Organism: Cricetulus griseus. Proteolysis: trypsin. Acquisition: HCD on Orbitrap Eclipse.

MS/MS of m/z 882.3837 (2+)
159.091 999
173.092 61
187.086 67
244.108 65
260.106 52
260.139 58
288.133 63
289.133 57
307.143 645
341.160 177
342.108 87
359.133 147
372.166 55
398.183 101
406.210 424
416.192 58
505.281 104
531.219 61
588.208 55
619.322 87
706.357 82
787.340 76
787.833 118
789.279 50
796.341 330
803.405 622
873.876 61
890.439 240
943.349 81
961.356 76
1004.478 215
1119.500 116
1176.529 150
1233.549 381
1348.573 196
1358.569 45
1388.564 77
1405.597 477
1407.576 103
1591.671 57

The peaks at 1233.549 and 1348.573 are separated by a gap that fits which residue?
Observed 115.024, residue mass 115.027, matched to aspartate (D).

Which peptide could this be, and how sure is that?
ATWGDGGDNSPSNVVC(+57.02)K (99%)

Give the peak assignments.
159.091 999 W immonium
173.092 61 b2
187.086 67 ?
244.108 65 int(WG)
260.106 52 int(VC(+57.02))
260.139 58 int(TW-CO)
288.133 63 int(TW)
289.133 57 y2-H2O
307.143 645 y2
341.160 177 b3-H2O
342.108 87 ?
359.133 147 int(WGD)
372.166 55 ?
398.183 101 b4-H2O
406.210 424 y3
416.192 58 b4
505.281 104 y4
531.219 61 b5
588.208 55 ?
619.322 87 y5
706.357 82 y6
787.340 76 y15-H2O²⁺
787.833 118 y15-NH3²⁺
789.279 50 ?
796.341 330 y15²⁺
803.405 622 y7
873.876 61 prec-NH3²⁺
890.439 240 y8
943.349 81 b10-H2O
961.356 76 b10
1004.478 215 y9
1119.500 116 y10
1176.529 150 y11
1233.549 381 y12
1348.573 196 y13
1358.569 45 ?
1388.564 77 y14-NH3
1405.597 477 y14
1407.576 103 ?
1591.671 57 y15

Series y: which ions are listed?
y2, y3, y4, y5, y6, y7, y8, y9, y10, y11, y12, y13, y14 and y15.

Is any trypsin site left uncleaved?
Missed cleavages: none.

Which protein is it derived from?
Synaptosomal-associated protein (A0A8C2N1W2), residues 112 to 128; the same sequence is also encoded elsewhere (other genes: 2).